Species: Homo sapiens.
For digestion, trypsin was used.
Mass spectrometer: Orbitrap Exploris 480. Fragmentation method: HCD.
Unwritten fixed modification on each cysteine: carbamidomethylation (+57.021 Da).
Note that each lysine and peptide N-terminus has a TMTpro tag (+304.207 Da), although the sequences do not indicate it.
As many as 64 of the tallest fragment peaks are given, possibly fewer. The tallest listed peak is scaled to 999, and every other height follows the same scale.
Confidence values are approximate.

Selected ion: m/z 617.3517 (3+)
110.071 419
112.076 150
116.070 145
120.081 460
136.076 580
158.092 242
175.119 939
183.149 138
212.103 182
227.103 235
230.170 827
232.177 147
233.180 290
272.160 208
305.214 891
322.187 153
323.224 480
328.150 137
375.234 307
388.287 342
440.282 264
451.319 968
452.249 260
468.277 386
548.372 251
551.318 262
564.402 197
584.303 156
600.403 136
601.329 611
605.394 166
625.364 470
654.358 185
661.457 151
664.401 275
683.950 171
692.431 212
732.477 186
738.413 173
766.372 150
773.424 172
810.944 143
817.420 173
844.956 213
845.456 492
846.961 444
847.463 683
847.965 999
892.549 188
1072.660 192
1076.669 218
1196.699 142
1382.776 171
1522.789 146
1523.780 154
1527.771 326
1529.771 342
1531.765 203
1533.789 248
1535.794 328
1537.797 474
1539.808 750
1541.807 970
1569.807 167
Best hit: YWYKPEISR - 99%
Modified residues: only the fixed ones | Chemical formula: C76[13C]14H134N16[15N]4O21 | Theoretical neutral mass: 1849.0384 Da | Mass error: -2.7 ppm | Matched intensity: 27% | Bonds covered: 6 of 8 | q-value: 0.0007 | Protein match: Tensin-1 (TNS1, Q9HBL0) | Taxon: Homo sapiens | Measured neutral mass: 1849.033 Da | Residues whose order the peaks leave open: P5-E6, I7-S8
Peak identities: y1 at 175.12 | y3 at 375.23 | y5 at 601.33 | y7 at 1196.70 | y8 at 1382.78 | b1 at 468.28 | b2 at 654.36 | b3 at 817.42 | b4^2+ at 625.36 | b6^2+ at 738.41 | y1-17 at 158.09 | y5-17 at 584.30 | a1 at 440.28 | imm. Y at 136.08 | intact tag at 305.21